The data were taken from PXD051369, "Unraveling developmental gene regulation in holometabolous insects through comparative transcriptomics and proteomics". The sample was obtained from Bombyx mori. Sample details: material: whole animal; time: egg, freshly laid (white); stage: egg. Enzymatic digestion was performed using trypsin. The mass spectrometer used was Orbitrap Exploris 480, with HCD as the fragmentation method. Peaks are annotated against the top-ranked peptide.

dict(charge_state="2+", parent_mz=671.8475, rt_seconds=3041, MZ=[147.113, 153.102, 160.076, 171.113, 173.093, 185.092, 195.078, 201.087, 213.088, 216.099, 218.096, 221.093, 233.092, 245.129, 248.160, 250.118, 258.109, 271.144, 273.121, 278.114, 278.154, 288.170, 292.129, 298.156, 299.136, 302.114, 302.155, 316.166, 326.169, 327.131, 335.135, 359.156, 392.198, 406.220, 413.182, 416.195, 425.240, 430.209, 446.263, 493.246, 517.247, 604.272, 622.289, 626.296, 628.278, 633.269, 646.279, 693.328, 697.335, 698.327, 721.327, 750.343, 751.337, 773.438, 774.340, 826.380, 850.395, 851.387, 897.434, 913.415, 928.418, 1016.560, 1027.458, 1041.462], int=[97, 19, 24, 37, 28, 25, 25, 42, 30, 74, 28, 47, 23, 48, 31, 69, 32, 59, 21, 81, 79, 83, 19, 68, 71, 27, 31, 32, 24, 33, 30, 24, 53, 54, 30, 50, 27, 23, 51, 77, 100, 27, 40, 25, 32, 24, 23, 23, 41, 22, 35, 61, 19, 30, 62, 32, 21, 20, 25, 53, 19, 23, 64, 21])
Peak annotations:
m/z 147.11: y1+
m/z 248.16: y2+
m/z 446.26: y4+
m/z 773.44: y7+
m/z 1016.56: y9+
m/z 327.13: b2+
m/z 897.43: b7+
m/z 299.14: a2+
Plausible peptides:
- YYDKDVLPTTK [90%]
Modified residues: none | Formula: C62H95N13O20 | Monoisotopic mass: 1341.6816 Da | Order not shown by the fragments: D3-K4, D5-L7, P8-T9